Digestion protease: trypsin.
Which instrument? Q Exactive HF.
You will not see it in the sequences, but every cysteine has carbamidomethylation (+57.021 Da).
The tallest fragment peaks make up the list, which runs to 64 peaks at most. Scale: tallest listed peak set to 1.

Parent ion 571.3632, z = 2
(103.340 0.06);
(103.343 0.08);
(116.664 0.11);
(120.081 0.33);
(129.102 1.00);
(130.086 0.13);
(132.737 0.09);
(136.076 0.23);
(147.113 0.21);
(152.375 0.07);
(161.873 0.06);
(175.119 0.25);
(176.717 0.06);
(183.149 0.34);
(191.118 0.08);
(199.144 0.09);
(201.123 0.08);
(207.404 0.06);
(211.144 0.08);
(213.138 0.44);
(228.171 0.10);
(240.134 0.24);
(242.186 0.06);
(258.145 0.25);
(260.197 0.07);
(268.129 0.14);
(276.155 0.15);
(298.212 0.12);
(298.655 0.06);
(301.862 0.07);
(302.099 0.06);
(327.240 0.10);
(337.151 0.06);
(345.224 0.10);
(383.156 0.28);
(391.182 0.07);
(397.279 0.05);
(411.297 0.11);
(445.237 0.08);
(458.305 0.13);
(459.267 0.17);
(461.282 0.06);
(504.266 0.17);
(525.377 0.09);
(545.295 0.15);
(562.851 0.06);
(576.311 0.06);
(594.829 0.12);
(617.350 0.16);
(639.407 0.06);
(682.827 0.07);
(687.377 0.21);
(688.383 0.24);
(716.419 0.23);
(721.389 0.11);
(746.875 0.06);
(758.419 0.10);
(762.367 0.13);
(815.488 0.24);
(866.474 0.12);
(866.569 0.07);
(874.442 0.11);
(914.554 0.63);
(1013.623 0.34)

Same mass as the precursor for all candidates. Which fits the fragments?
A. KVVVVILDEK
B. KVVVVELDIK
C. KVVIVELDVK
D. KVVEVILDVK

A = KVVVVILDEK.

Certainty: secure
Assigned peaks:
129.102 → y1-H2O
130.086 → y1-NH3
147.113 → y1
211.144 → b2-NH3
228.171 → b2
258.145 → y2-H2O
276.155 → y2
298.212 → VVV internal
327.240 → b3
391.182 → y3
397.279 → VVVV internal
411.297 → VVVI internal
504.266 → y4
525.377 → b5
562.851 → p-NH3^2
617.350 → y5
716.419 → y6
815.488 → y7
866.569 → b8
914.554 → y8
1013.623 → y9